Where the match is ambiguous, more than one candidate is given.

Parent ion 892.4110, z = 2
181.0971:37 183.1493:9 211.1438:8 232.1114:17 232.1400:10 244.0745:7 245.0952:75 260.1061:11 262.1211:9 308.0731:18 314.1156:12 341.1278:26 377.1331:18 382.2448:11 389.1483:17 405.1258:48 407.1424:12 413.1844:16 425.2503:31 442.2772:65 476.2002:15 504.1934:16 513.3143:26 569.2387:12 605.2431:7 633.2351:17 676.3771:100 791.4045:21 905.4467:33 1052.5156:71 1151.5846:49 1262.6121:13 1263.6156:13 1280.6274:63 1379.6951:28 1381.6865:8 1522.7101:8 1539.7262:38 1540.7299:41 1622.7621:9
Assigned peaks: 181.10 b2-CH4SO, 183.15 internal-PL-CO, 211.14 internal-PL, 232.11 internal-C(+57.02)V-CO, 232.14 y2, 245.10 b2, 260.11 internal-C(+57.02)V, 262.12 internal-FN, 308.07 internal-M(+15.99)C(+57.02), 341.13 b3-CH4SO, 377.13 a3, 389.15 internal-C(+57.02)VE, 405.13 b3, 407.14 internal-M(+15.99)C(+57.02)V, 425.25 y4-NH3, 442.28 y4, 476.20 a4, 504.19 b4, 513.31 y5, 569.24 b5-CH4SO, 605.24 a5, 633.24 b5, 676.38 y6, 791.40 y7, 905.45 y8, 1052.52 y9, 1151.58 y10, 1262.61 y11-H2O, 1263.62 y11-H2O+i, 1280.63 y11, 1379.70 y12, 1522.71 y13-NH3, 1539.73 y13, 1540.73 y13+i, 1622.76 y14-CH4SO
Best match: PM(+15.99)C(+57.02)VEVFNDYAPLGR (very strong)
Molecular formula: C78H118N20O24S2
Calculated monoisotopic mass: 1782.8069 Da
Precursor mass error: +0.3 ppm
Measured neutral mass: 1782.807 Da
Residues whose order the peaks leave open: P1-M2, P12-L13, G14-R15

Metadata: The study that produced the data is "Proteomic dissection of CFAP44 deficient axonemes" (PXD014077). The sample was obtained from Leishmania mexicana MHOM/GT/2001/U1103. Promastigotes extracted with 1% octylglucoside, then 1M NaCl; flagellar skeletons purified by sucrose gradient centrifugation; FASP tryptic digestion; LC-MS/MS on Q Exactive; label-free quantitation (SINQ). Sample details: strain: MHOM/GT/2001/U1103 Cas9 T7; material: flagellar skeletons (axonemes) of promastigotes; genotype: parental (Cas9 T7); extract: detergent- and salt-insoluble flagellar skeleton fraction. The proteins underwent trypsin digestion. The fragmentation method was HCD, and the measurements were made on Q Exactive.